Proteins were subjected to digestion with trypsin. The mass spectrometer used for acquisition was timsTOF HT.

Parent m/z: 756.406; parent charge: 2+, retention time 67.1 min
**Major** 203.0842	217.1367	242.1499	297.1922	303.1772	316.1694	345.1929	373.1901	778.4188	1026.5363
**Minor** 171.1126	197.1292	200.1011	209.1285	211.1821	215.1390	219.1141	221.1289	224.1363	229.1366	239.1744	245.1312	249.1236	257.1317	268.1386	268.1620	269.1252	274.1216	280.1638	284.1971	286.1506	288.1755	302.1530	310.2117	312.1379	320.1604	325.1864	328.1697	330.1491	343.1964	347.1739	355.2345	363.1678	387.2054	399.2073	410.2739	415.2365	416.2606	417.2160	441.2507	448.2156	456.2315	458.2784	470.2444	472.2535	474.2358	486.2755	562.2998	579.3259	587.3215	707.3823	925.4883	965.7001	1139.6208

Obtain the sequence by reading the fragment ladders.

Precursor at m/z 756.406 and 2+, hence neutral mass 1510.797 Da.

From a start of water plus a proton (19.018), the y ions read from the C-terminal end:
y2 303.1772: +284.1594 = possibly Q + R (order not shown)
y3 416.2606: +113.0834 = L/I
y4 579.3259: +163.0653 = Y
y5 707.3823: +128.0564 = Q
y6 778.4188: +71.0365 = A
y7 925.4883: +147.0695 = F
y8 1026.5363: +101.0480 = T
y9 1139.6208: +113.0845 = L/I
Step from the final y ion to the whole peptide (MH+): 372.18 = an unread stretch

b series (read from the N-terminus; start 1.007, a proton):
b2 171.1126: +170.1053 = possibly A + V, or G + L/I (order not shown)
b3 242.1499: +71.0373 = A
b4 373.1901: +131.0402 = M
b5 486.2755: +113.0854 = L/I
b6 587.3215: +101.0460 = T

These steps get as far as (170.1053 Da)AMLTFAQYL(284.1594 Da), leaving the gaps open. I and L are not distinguished.

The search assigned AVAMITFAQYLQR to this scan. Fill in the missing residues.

Gap 170.1053 -> AV (170.106)
Gap 284.1594 -> QR (284.160)
The peptide's calculated mass is 1510.797 Da.

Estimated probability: 99%
Assignments:
ion	m/z
b2	171.1126
int IT-18	197.1292
int AQ	200.1011
int AM	203.0842
int IT	215.1390
int MI-28	217.1367
int FA	219.1141
int TF-28	221.1289
b3-18	224.1363
b3	242.1499
int MI	245.1312
int TF	249.1236
y2-17	286.1506
int VAM	302.1530
y2	303.1772
int AMI	316.1694
int TFA	320.1604
a4	345.1929
int FAQ	347.1739
int AQY	363.1678
b4	373.1901
int VAMI	415.2365
y3	416.2606
int AMIT	417.2160
int TFAQ	448.2156
a5	458.2784
b5	486.2755
y4-17	562.2998
y4	579.3259
b6	587.3215
y5	707.3823
y6	778.4188
y7	925.4883
y8	1026.5363
y9	1139.6208